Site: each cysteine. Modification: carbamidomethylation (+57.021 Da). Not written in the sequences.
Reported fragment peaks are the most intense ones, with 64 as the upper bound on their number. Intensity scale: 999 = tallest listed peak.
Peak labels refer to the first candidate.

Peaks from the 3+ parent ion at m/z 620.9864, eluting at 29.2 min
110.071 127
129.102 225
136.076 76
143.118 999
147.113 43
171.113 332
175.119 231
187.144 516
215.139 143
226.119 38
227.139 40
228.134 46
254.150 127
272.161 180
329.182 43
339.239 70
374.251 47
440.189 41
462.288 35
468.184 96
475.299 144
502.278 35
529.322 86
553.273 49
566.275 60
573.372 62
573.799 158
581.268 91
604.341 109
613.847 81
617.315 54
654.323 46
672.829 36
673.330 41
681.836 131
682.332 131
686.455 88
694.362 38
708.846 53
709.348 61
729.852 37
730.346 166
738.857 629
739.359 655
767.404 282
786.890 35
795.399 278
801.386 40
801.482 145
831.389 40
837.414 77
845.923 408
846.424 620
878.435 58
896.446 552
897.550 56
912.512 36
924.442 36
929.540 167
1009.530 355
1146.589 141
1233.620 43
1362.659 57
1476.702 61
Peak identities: no ion series assigned
What it could be: none found
Observed mass: 1859.937 Da

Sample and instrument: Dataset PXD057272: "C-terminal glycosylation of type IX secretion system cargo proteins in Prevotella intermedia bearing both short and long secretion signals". Biological source: Prevotella intermedia ATCC 25611 = DSM 20706. Experimental condition: strain: ATCC 25611; medium: brain-heart infusion and tryptic soy broth with hemin, vitamin K and cysteine; time: 24 h growth. For digestion, trypsin was used. The measurements were made on Orbitrap Fusion Lumos.